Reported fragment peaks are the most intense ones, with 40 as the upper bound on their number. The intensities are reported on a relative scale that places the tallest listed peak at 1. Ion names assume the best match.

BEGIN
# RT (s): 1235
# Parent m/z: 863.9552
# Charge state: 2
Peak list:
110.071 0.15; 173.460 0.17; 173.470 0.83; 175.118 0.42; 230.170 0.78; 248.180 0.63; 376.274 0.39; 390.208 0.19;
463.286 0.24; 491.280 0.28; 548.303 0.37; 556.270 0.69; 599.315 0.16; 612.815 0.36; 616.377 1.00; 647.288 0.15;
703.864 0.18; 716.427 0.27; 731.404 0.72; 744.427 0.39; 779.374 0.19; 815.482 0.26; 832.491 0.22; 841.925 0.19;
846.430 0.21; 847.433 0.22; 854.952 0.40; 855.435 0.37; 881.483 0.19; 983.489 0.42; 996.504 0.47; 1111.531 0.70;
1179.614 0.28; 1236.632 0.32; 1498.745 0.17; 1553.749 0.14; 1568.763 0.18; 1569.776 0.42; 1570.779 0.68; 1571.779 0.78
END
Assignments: imm(H) (110.07), y1 (175.12), intact tag (230.17), y4 (390.21), a3 (463.29), b3 (491.28), b4 (548.30), b9^2+ (556.27), b10^2+ (612.82), y6 (616.38), b12-18^2+ (703.86), a6 (716.43), y7 (731.40), b6 (744.43), y8 (846.43), y8 M+1 (847.43), parent-18^2+ (854.95), parent-17^2+ (855.44), b7 (881.48), y9 (983.49), b8 (996.50), b9 (1111.53), y11 (1179.61), y12 (1236.63)
Potential peptides:
* (+229.16)-GGFGPVHDDILSAGR - almost certain
Modifications: a TMT 6/10/11-plex tag on the N-terminus; Formula: C73[13C]4H120N21[15N]O23; Calculated monoisotopic mass: 1725.9001 Da; Precursor error: -2.5 ppm; Share of listed intensity explained: 63%; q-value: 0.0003; From protein: Threonine synthase (CTHT_0002020, G0RZ80); Species: Chaetomium thermophilum

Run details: Organism of origin: Thermochaetoides thermophila. The sample was digested using trypsin. Measured on Q Exactive Plus (HCD).